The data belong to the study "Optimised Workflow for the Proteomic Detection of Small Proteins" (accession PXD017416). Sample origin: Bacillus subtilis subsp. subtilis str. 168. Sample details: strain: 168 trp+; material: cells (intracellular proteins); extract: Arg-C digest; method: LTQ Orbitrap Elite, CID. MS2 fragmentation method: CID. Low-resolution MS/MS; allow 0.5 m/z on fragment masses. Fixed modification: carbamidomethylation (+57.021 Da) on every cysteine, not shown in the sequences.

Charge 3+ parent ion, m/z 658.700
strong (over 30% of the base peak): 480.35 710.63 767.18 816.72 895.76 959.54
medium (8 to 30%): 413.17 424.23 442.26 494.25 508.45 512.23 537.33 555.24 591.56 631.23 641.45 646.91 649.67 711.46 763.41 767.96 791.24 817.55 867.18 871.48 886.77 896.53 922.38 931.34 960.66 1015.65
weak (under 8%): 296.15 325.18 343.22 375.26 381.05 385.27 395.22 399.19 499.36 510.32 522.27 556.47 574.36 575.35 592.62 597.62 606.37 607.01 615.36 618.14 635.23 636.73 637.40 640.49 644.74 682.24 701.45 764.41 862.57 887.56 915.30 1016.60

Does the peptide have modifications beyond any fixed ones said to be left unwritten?
None to report.

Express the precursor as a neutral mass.
By the relation M = (m/z − 1.00728) × 3, M is 1973.078 Da.

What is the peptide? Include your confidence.
#1 IAGTVLGKFQPVQQCTVK (confidence 0.99)

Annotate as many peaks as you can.
635.23,y5+
763.41,y6+
862.57,y7+
959.54,y8+
480.35,y8++
710.63,y12++
767.18,y13++
816.72,y14++
867.18,y15++
895.76,y16++
931.34,y17++
343.22,b4+
442.26,b5+
555.24,b6+
1015.65,b10+
508.45,b10++
606.37,b12++
325.18,b4-H2O+
424.23,b5-H2O+
537.33,b6-H2O+
764.41,y6+ 13C
960.66,y8+ 13C
1016.60,b10+ 13C